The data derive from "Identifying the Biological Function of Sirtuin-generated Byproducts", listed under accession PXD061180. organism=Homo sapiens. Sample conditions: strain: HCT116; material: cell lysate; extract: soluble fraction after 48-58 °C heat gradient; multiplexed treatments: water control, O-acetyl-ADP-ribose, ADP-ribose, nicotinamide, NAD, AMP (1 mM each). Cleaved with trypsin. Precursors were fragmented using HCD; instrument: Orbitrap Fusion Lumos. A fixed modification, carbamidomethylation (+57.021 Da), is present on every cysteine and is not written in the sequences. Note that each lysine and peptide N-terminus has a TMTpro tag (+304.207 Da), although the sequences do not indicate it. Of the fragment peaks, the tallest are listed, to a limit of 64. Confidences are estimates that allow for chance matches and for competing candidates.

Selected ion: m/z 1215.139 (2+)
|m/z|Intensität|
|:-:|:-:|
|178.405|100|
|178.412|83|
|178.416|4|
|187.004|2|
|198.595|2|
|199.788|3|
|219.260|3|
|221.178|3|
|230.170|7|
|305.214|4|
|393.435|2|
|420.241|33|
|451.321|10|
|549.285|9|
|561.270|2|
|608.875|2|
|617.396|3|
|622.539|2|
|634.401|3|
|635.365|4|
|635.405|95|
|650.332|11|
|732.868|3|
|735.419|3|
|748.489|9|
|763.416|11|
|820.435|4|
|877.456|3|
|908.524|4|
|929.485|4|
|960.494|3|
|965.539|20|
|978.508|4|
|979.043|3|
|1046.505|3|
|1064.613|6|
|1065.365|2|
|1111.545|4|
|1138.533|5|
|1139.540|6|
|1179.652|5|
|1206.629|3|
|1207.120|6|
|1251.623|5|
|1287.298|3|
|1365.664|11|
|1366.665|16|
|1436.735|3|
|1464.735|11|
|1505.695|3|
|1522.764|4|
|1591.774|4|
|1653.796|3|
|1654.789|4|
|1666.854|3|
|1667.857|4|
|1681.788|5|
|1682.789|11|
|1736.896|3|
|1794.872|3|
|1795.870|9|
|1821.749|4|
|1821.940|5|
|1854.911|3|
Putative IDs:
  N[+0.9840]ETLGGTCLNVGCIPSK (0.99)
PTMs: deamidation on N1 | Formula: C90[13C]14H175N23[15N]4O34S2 | Monoisotopic mass: 2428.2587 Da | Explained intensity: 51% | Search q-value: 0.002 | Taxon: Homo sapiens
Assignments:
| m/z | ion |
|---|---|
| 305.214 | intact tag |
| 420.241 | b1 |
| 451.321 | y1 |
| 549.285 | b2 |
| 617.396 | y3-18 |
| 635.405 | y3 |
| 650.332 | b3 |
| 735.419 | a4 |
| 748.489 | y4 |
| 763.416 | b4 |
| 820.435 | b5 |
| 877.456 | b6 |
| 908.524 | y5 |
| 960.494 | b7-18 |
| 965.539 | y6 |
| 978.508 | b7 |
| 1064.613 | y7 |
| 1138.533 | b8 |
| 1139.540 | b8 iso1 |
| 1206.629 | p-17^2 |
| 1251.623 | b9 |
| 1365.664 | b10 |
| 1366.665 | b10 iso1 |
| 1436.735 | a11 |
| 1464.735 | b11 |
| 1653.796 | a13 |
| 1654.789 | a13 iso1 |
| 1666.854 | y13 |
| 1667.857 | y13 iso1 |
| 1681.788 | b13 |
| 1794.872 | b14 |